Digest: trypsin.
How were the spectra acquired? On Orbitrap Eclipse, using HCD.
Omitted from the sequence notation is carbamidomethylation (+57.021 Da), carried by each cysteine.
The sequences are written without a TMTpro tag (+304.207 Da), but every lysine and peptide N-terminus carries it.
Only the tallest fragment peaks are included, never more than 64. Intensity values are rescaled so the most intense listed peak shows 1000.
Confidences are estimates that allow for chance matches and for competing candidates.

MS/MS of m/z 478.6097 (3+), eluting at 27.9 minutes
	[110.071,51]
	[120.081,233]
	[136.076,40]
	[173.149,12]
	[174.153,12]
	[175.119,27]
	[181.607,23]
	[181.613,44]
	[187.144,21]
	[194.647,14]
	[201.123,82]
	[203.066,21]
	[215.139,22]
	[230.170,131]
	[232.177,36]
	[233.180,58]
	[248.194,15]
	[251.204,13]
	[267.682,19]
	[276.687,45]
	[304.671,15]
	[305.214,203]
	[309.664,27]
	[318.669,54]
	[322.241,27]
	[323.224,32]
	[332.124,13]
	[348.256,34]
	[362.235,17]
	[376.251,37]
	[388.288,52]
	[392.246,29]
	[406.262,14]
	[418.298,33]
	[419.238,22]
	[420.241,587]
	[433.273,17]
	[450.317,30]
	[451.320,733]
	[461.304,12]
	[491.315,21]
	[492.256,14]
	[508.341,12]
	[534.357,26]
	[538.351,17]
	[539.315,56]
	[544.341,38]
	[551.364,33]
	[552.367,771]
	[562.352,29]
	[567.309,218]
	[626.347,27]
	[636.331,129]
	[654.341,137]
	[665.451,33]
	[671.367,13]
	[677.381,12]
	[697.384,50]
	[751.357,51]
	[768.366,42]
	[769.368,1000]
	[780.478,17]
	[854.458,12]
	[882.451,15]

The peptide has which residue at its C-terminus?
That is lysine (K).

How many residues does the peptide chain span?
Its length is 7 residues.

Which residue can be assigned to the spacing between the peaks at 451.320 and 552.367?
The gap comes to 101.047. The residue that fits is threonine (T), residue mass 101.048.

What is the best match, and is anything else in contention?
DFSDITK
Estimated probability: 99%
Alternative assignments: none

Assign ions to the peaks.
b4 = 769.37; y2 = 552.37; y1 = 451.32; b1 = 420.24; immonium F = 120.08; b2 = 567.31; cleaved tag = 305.21; b3 = 654.34; b3-H2O = 636.33; a2 = 539.32; b4-H2O = 751.36; y2++ = 276.69; y3 = 665.45; a1 = 392.25; a3 = 626.35; y2-H2O = 534.36; IT internal = 215.14; IT-CO internal = 187.14; SD internal = 203.07; y2-H2O++ = 267.68; y4 = 780.48; b5 = 882.45; a5 = 854.46

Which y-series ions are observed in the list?
y1, y2, y3 and y4.

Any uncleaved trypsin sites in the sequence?
None present.